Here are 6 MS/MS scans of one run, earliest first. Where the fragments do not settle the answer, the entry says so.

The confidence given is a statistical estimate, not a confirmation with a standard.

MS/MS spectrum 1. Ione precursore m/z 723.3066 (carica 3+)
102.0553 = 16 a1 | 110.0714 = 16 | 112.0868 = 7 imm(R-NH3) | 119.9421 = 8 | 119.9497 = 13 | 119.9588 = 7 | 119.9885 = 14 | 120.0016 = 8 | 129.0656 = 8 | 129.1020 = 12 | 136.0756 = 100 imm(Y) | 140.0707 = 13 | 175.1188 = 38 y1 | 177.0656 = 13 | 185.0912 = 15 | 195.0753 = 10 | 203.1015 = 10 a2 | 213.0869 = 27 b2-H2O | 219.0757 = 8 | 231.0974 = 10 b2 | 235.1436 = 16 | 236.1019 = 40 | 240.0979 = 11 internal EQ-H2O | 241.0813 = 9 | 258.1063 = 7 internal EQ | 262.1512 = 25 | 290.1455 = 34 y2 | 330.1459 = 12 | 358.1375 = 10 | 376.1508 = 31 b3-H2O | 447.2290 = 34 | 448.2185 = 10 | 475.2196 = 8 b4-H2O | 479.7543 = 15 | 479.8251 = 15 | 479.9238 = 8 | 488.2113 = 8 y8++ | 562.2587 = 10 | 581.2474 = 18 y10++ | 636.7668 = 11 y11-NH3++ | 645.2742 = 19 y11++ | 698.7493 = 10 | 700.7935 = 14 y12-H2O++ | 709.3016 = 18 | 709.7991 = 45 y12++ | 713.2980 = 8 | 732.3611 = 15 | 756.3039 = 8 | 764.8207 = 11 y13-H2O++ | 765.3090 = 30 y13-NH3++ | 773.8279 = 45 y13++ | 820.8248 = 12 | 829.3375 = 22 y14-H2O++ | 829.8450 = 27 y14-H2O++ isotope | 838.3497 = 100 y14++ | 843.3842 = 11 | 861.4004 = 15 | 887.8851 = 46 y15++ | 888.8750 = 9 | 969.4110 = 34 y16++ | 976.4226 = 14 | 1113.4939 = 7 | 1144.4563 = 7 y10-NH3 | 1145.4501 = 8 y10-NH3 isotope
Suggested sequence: ETYVEQEQGENANDRN(deam)DR (confidence 65%); else ETYVEQEQGEN(deam)ANDRNDR (confidence 25%); else ETYVEQEQGENAN(deam)DRNDR (confidence 10%)
The fragments leave the site open.
From protein: Exosome complex exonuclease RRP44 (DIS3, Q9Y2L1) | Species: Homo sapiens | Precursor neutral mass: 2166.898 Da

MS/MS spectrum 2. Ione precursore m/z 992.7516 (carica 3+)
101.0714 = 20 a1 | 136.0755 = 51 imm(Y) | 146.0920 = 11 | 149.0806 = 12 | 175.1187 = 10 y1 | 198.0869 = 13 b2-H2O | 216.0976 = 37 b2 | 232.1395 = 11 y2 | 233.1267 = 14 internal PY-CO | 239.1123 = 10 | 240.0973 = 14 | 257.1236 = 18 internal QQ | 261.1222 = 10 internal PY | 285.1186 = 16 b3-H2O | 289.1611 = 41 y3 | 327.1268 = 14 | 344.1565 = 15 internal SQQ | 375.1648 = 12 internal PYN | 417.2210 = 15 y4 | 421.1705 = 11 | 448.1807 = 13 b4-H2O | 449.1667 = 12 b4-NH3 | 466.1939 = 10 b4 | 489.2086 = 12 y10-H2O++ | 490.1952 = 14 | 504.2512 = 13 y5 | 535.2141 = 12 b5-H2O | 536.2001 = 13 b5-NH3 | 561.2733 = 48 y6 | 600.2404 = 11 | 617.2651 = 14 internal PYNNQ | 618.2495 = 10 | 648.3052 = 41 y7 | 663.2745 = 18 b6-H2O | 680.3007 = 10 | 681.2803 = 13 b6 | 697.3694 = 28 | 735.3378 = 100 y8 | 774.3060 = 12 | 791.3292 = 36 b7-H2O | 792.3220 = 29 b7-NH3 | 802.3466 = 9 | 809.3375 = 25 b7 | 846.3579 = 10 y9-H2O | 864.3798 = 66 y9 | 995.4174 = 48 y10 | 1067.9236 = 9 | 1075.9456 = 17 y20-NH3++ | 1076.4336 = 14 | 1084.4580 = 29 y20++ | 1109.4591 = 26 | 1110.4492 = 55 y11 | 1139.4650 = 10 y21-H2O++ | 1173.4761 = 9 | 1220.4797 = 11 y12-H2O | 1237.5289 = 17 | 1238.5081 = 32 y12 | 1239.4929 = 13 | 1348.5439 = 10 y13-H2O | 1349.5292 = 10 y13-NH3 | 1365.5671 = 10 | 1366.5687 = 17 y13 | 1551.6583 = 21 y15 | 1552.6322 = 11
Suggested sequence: QSSYSQQPYNNQGQQQN(deam)MESSGSQGGR (confidence 90%); else QSSYSQQPYNNQGQQQ(deam)NMESSGSQGGR (confidence 5%)
The fragments leave the site open.
Matched intensity: 79% | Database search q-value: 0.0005 | From protein: TATA-binding protein-associated factor 2N (TAF15, Q92804) | Species: Homo sapiens | Precursor neutral mass: 2975.233 Da

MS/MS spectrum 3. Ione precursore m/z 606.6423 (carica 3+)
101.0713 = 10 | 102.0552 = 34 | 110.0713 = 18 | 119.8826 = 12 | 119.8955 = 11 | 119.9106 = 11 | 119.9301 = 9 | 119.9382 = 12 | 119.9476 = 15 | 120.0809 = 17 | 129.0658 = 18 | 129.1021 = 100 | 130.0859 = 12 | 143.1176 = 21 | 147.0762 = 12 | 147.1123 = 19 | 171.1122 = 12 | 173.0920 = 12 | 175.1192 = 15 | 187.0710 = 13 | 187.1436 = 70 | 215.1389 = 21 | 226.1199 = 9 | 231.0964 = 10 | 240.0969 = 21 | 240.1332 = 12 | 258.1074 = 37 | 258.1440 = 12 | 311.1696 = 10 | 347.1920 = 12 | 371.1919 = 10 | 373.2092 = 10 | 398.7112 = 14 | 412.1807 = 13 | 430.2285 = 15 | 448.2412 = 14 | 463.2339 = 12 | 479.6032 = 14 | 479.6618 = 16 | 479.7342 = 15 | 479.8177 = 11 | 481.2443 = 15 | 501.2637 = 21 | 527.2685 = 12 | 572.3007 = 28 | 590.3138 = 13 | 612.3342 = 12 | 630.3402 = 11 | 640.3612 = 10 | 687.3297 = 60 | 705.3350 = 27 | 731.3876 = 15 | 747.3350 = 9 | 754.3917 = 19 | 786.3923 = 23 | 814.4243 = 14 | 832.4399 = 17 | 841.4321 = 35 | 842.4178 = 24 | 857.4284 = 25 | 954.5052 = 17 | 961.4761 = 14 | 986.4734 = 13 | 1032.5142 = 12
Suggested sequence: unknown
Precursor neutral mass: 1816.905 Da

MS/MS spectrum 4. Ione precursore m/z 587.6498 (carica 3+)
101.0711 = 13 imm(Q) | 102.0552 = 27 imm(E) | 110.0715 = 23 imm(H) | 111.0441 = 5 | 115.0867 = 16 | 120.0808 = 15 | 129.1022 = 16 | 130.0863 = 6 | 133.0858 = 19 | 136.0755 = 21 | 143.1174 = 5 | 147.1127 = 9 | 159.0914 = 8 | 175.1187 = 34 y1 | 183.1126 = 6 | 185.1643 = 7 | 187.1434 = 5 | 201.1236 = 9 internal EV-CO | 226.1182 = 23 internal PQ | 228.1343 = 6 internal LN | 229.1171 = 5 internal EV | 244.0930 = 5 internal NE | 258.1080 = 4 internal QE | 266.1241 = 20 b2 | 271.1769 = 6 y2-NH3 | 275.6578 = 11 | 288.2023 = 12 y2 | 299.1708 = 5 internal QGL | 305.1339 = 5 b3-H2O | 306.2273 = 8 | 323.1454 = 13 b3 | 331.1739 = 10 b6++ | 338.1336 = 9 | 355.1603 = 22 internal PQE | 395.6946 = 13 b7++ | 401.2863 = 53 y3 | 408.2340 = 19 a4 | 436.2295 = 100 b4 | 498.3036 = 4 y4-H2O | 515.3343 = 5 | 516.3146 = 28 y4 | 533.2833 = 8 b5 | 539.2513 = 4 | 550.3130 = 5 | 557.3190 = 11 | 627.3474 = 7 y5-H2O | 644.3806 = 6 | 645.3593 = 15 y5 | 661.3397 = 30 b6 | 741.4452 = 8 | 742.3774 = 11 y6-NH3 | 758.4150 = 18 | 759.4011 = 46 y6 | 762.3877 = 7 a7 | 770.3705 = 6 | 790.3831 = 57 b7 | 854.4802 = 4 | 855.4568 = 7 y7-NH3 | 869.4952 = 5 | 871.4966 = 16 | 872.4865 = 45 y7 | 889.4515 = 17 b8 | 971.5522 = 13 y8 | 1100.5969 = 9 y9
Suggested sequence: HQGLPQEVLNEN(deam)LLR (confidence 98%)
Matched intensity: 74% | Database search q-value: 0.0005 | From protein: Alpha-S1-casein (CSN1S1, P02662) | Species: Bos taurus | Precursor neutral mass: 1759.928 Da

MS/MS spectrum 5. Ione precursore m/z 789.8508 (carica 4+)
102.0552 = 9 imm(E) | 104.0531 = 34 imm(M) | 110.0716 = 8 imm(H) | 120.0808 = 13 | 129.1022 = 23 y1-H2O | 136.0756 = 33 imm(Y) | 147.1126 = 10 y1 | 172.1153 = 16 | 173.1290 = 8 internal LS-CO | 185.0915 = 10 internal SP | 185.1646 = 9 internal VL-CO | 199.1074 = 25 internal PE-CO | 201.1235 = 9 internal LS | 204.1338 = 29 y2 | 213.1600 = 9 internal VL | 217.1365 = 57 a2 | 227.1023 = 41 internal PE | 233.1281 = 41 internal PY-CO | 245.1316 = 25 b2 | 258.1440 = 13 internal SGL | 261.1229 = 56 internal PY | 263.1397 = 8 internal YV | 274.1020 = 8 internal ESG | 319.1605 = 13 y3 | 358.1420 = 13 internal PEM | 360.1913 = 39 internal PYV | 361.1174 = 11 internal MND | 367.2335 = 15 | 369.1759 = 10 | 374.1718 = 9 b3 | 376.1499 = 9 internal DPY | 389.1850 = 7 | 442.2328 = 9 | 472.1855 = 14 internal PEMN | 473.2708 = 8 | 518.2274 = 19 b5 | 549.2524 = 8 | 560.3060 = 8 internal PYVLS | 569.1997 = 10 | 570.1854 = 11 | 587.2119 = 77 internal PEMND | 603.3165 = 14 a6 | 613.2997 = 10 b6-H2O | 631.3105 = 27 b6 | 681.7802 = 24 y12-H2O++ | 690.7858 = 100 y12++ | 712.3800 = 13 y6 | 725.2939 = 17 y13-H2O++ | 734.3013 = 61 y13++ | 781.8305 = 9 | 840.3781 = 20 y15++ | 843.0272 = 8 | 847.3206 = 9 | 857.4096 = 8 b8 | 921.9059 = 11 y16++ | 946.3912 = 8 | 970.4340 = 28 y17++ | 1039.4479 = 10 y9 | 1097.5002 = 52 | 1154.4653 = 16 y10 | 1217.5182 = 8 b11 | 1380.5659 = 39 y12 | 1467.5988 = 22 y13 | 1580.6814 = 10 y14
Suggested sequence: MLESGLPEMNDPYVLSPEDDD(-h2o)DHQKDGK (confidence 25%); else MLESGLPEMNDPYVLSPEDD(-h2o)DDHQKDGK (confidence 25%); else MLESGLPEMNDPYVLSPEDDDD(-h2o)HQKDGK (confidence 25%); else MLESGLPEMNDPYVLSPED(-h2o)DDDHQKDGK (confidence 5%)
The fragments leave the site open.
From protein: Zinc finger protein 384 (ZNF384, Q8TF68) | Species: Homo sapiens | Precursor neutral mass: 3155.374 Da

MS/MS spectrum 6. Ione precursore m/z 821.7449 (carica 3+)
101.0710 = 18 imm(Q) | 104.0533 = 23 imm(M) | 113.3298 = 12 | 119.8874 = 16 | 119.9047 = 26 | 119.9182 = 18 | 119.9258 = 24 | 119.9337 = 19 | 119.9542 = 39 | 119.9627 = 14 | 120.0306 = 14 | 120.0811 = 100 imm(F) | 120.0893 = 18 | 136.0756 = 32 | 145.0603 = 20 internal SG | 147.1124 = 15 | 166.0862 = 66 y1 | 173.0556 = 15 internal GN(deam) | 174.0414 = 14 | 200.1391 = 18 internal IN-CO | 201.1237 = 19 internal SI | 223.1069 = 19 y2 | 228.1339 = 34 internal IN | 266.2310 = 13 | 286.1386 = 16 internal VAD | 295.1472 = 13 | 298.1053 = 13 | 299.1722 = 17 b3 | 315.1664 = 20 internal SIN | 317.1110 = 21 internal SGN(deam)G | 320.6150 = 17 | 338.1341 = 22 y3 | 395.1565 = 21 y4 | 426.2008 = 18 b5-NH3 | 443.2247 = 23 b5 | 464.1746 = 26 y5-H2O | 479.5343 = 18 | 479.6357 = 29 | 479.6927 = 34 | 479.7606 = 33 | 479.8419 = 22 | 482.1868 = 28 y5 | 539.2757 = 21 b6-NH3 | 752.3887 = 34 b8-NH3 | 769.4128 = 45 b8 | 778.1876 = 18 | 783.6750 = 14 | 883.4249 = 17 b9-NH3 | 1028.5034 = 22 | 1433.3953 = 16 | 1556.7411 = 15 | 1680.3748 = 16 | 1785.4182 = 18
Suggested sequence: LANSGINVMQVADLQSINISGN(deam)GF (confidence 90%)
Matched intensity: 54% | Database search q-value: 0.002 | From protein: Transcription factor Sp1 (SP1, P08047) | Species: Homo sapiens | Precursor neutral mass: 2462.213 Da

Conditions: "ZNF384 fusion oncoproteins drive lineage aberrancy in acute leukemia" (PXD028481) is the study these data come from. Biological source: Homo sapiens. The study investigates how ZNF384 fusion oncoproteins drive lineage-ambiguous acute leukemia. Here, RIME (rapid immunoprecipitation mass spectrometry of endogenous proteins) identifies chromatin-bound interaction partners of ZNF384 fusion proteins and wild-type ZNF384 compared with empty-vector controls, in triplicate. The enzyme used for digestion was trypsin. Instrument and fragmentation method: Q Exactive, HCD.